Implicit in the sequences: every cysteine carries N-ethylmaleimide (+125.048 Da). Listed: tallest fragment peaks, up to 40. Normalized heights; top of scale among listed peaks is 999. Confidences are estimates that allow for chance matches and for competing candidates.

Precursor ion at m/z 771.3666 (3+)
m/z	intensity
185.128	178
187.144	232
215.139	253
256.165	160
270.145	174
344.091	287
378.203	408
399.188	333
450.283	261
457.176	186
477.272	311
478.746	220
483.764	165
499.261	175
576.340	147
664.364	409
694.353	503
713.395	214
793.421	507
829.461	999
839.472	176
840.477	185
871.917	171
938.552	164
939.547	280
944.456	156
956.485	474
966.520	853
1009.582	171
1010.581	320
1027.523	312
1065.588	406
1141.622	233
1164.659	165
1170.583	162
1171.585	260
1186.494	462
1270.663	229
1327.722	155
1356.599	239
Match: DCLLDKDEEVAYVEDFRK
Estimated probability: 0.99
Modified residues: only the fixed ones | Theoretical neutral mass: 2311.0678 Da | Precursor error: +4.4 ppm | Matched intensity: 31% | Bonds covered: 9 of 17 | Measured neutral mass: 2311.078 Da | Order taken from the database: D1-C2, D5-E9, E14-D15, F16-K18
Fragment ions: b(2) 344.091, y(3) 450.283, b(3) 457.176, y(7)^2 478.746, y(5) 694.353, y(6) 793.421, y(14)^2 871.917, y(7) 956.485, y(8) 1027.523, b(9) 1186.494, b(11) 1356.599

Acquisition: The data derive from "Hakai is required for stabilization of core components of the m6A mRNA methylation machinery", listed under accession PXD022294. Species sampled: Drosophila melanogaster. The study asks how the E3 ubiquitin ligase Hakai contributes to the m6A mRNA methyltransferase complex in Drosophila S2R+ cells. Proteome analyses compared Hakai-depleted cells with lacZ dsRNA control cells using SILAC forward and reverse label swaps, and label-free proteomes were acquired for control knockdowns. Recorded for this sample: strain: S2R+; material: cells; silac mix: Hakai knockdown (heavy) vs lacZ control knockdown (light), forward. Enzyme: trypsin. MS2 spectra: HCD, acquired on Q Exactive Plus.